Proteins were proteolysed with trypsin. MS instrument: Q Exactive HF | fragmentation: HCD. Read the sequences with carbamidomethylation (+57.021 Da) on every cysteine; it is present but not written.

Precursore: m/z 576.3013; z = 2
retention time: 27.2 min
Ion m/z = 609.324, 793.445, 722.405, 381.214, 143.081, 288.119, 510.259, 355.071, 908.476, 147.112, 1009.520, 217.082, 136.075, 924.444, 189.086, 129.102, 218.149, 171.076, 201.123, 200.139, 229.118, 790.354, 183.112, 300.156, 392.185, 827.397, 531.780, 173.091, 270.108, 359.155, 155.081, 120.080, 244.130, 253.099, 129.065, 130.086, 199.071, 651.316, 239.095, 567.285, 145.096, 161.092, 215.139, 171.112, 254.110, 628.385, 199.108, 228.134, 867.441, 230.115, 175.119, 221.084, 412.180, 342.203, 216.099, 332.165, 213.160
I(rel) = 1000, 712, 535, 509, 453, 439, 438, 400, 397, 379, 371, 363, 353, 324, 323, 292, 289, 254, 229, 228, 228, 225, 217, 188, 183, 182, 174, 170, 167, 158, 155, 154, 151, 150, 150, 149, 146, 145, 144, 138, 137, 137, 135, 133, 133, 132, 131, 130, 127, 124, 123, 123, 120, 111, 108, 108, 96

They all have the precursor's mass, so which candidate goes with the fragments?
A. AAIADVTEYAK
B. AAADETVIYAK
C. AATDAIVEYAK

C.

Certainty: secure, 99%
Ion assignments:
129.10 y(1)-H2O
130.09 y(1)-NH3
136.08 immonium Y
143.08 b(2)
145.10 int AT-CO
147.11 y(1)
155.08 int AT-H2O
173.09 int AT
189.09 int TD-CO
199.07 int TD-H2O
200.14 y(2)-H2O
201.12 y(2)-NH3
213.16 int IV
217.08 int TD
218.15 y(2)
229.12 int VE
244.13 b(3)
270.11 int ATD-H2O
288.12 int ATD
300.16 int DAI
342.20 int IVE
359.16 b(4)
381.21 y(3)
392.19 int VEY
412.18 b(5)-H2O
510.26 y(4)
531.78 y(10)-H2O++
567.29 prec-H2O++
609.32 y(5)
722.41 y(6)
793.45 y(7)
908.48 y(8)
1009.52 y(9)